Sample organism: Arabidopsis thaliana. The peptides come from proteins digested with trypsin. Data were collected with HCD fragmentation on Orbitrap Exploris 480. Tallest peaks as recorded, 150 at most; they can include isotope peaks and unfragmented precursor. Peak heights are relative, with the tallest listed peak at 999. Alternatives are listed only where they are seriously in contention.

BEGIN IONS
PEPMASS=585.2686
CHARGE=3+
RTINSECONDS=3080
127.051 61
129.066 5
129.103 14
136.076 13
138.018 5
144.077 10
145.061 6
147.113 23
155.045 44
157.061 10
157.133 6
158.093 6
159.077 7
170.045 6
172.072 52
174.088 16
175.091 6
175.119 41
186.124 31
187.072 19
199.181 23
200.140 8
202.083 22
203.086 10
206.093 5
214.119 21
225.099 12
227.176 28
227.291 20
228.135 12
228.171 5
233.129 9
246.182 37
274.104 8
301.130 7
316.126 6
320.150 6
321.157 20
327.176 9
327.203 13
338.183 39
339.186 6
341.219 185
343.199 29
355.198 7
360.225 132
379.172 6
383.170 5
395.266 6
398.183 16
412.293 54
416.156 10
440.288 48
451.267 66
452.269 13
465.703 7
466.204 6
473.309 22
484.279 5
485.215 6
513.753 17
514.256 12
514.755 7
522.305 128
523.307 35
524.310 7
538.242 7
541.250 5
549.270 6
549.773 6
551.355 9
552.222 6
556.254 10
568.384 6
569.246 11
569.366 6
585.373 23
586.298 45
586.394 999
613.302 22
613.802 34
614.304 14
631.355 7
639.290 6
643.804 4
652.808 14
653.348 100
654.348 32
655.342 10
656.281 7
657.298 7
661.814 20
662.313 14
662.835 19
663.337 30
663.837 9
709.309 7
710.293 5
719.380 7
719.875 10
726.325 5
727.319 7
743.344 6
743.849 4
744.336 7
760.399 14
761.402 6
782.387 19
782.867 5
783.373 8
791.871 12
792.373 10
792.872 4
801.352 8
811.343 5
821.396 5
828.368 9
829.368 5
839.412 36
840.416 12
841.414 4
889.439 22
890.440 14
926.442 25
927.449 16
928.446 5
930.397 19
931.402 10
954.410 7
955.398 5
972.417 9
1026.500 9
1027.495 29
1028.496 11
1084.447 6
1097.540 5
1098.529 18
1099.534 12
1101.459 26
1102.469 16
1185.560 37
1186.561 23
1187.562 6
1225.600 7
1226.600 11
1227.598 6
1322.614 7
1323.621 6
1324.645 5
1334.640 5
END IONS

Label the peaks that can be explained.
{"175.119": "y1", "338.183": "y2", "451.267": "y3", "522.305": "y4", "653.348": "y5", "327.176": "y5 2+", "782.387": "y6", "839.412": "y7", "926.442": "y8", "1027.495": "y9", "1098.529": "y10", "1185.560": "y11", "1322.614": "y12", "661.814": "y12 2+", "743.344": "y13 2+", "791.871": "y14 2+", "172.072": "b2", "569.246": "b5", "656.281": "b6", "727.319": "b7", "828.368": "b8", "972.417": "b10", "1101.459": "b11", "158.093": "y1-NH3", "321.157": "y2-NH3", "821.396": "y7-H2O", "541.250": "y10-NH3 2+", "652.808": "y12-H2O 2+", "782.867": "y14-H2O 2+", "155.045": "b2-NH3", "552.222": "b5-NH3", "709.309": "b7-H2O", "710.293": "b7-NH3", "811.343": "b8-NH3", "954.410": "b10-H2O", "955.398": "b10-NH3", "144.077": "a2", "274.104": "internal SGE", "398.183": "internal PYH", "485.215": "internal PYHS", "556.254": "internal PYHSA", "657.298": "internal PYHSAT", "136.076": "imm. Y", "339.186": "y2 iso1", "452.269": "y3 iso1", "523.307": "y4 iso1", "524.310": "y4 iso2", "654.348": "y5 iso1", "662.313": "y12 2+ iso1", "743.849": "y13 2+ iso1", "783.373": "y14-H2O 2+ iso1", "792.373": "y14 2+ iso1", "792.872": "y14 2+ iso2", "829.368": "b8 iso1", "840.416": "y7 iso1", "841.414": "y7 iso2", "927.449": "y8 iso1", "928.446": "y8 iso2", "1028.496": "y9 iso1", "1099.534": "y10 iso1", "1102.469": "b11 iso1", "1186.561": "y11 iso1", "1187.562": "y11 iso2", "1323.621": "y12 iso1"}

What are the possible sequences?
GNPYHSATSGEMAIYR (confidence 0.99)